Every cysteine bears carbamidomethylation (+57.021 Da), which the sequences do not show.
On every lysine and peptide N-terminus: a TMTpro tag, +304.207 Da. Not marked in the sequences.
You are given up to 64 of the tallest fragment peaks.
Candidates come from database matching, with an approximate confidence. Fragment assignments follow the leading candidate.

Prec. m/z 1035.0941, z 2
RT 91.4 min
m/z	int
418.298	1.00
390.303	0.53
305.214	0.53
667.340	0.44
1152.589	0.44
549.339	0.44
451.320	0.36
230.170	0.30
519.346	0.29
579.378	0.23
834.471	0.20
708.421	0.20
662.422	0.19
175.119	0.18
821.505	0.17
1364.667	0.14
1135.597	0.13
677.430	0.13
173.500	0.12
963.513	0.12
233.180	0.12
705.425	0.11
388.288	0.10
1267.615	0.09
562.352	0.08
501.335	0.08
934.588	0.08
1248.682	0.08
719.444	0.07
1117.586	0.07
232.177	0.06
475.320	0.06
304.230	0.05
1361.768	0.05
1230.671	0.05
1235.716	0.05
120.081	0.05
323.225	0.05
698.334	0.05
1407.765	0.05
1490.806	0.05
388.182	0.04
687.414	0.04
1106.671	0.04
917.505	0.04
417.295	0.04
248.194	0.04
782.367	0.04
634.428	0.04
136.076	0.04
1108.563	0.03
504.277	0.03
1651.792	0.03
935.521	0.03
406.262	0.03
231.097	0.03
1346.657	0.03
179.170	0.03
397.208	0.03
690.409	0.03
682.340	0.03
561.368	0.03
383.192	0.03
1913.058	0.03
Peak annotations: whole tag 305.214; a1 390.303; b1 418.298; y1 451.320; b2 549.339; y2-H2O 561.368; y2-NH3 562.352; y2 579.378; a3 634.428; b3 662.422; y3-H2O 690.409; y3 708.421; b4 719.444; y4 821.505; b5 834.471; y5 934.588; a6 935.521; b6 963.513; y7 1106.671; b8-H2O 1117.586; b8 1135.597; b9-H2O 1230.671; y8 1235.716; b9 1248.682; b10 1361.768; y10 1407.765; b11 1490.806
Best candidate: IMLGDEATLLEQK
Confidence in the match: 99%
Formula: C79[13C]14H159N17[15N]4O28S
Calculated mass: 2068.1735 Da
Error: +0.1 ppm
Bond coverage: 11 of 12
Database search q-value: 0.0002
Measured neutral mass: 2068.174 Da
Residues whose order the peaks leave open: A7-T8

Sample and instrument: Origin (species): Rattus norvegicus. The sample: material: whole brain. Enzymatic digestion was performed using trypsin. For these measurements the instrument was Orbitrap Fusion and fragmentation was done by HCD.